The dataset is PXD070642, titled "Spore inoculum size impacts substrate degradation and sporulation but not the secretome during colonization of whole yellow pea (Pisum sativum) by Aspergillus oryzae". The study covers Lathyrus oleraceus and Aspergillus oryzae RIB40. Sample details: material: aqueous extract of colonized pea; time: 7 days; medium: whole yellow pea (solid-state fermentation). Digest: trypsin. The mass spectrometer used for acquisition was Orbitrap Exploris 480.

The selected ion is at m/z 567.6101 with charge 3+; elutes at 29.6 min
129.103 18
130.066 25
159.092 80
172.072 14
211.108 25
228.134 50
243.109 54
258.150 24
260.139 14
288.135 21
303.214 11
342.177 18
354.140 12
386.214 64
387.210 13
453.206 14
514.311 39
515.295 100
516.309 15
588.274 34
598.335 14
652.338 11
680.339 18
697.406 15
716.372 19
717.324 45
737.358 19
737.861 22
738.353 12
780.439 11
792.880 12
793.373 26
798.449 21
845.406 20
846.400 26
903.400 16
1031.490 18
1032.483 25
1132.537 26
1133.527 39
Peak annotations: y(2) +RK = 303.214 | y(4) +PN = 514.311 | y(6) +SD = 716.372 | y(7) +E = 845.406 | y(8) +W = 1031.490 | y(9) +T = 1132.537 | y(12)²⁺ +GAV = 680.339 | y(13)²⁺ +N = 737.358 | b(2) +VQ = 228.134 | b(3) +N = 342.177 | y(1)-H2O = 129.103 | y(14)-NH3²⁺ = 792.880 | b(2)-NH3 = 211.108 | b(5)-NH3 = 453.206 | b(7)-H2O = 652.338 | int. NGA = 243.109 | imm W = 159.092 | y(13)²⁺ M+1 = 737.861
Shortlist:
1. VQNGAVTWESDPNRK (strong, 90%)
Modifications: none; Molecular formula: C72H113N23O25; Error: -11.3 ppm; Share of listed intensity explained: 45%; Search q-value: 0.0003; Organism: Aspergillus oryzae; Neutral mass: 1699.808 Da